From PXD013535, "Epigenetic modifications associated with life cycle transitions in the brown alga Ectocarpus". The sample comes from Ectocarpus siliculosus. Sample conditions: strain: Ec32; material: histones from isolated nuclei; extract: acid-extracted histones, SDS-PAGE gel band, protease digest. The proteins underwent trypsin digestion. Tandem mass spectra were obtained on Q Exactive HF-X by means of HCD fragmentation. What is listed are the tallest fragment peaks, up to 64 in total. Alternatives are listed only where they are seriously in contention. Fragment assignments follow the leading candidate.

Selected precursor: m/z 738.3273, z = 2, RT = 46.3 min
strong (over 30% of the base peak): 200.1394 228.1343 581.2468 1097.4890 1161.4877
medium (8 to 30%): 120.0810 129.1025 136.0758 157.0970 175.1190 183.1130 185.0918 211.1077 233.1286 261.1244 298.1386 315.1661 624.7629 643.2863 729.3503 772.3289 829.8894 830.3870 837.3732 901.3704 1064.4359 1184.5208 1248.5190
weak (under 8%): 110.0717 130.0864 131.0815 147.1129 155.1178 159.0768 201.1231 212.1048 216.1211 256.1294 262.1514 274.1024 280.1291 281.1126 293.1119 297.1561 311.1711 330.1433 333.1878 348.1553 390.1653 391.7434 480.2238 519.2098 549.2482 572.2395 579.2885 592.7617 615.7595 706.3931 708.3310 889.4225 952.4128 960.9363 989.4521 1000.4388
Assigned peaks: b2 228.1343, a2 200.1394, y9 1161.4877, y9-CH4SO 1097.4890, y9++ 581.2468, b3 315.1661, b2-NH3 211.1077, y10 1248.5190, y7 901.3704, y10-CH4SO 1184.5208, imm(Y) 136.0758, internal PY-CO 233.1286, y6 772.3289, y10++ 624.7629, y8 1064.4359, internal PY 261.1244, y1 175.1190, internal LS-H2O 183.1130, y5 643.2863, internal SP-CO 157.0970, y7-CH4SO 837.3732, b3-NH3 298.1386, internal SP 185.0918, b3-H2O 297.1561, y3 333.1878, y9-CH4SO++ 549.2482, y8-CH4SO 1000.4388, internal AS 159.0768, y6-CH4SO 708.3310, internal PYE 390.1653, y4 480.2238, y2 262.1514, y5-CH4SO 579.2885, internal LS 201.1231, internal SPY-H2O 330.1433, internal SPY 348.1553, y9-H2O++ 572.2395, y10-H2O++ 615.7595, y10-CH4SO++ 592.7617, internal YE 293.1119, internal PYEE 519.2098, internal AS-CO 131.0815
Candidates: {"NLSPYEEYM[Oxidation]ASR": 0.99}
Modified residues: oxidation on M9
Molecular formula: C63H94N16O23S
Calculated mass: 1474.6398 Da
Mass error: +0.1 ppm
Protein match: Uncharacterized protein (Esi_0048_0112, D7G2R1)
Cleavage: one end was not made by the enzyme
Order not shown by the fragments: N1-L2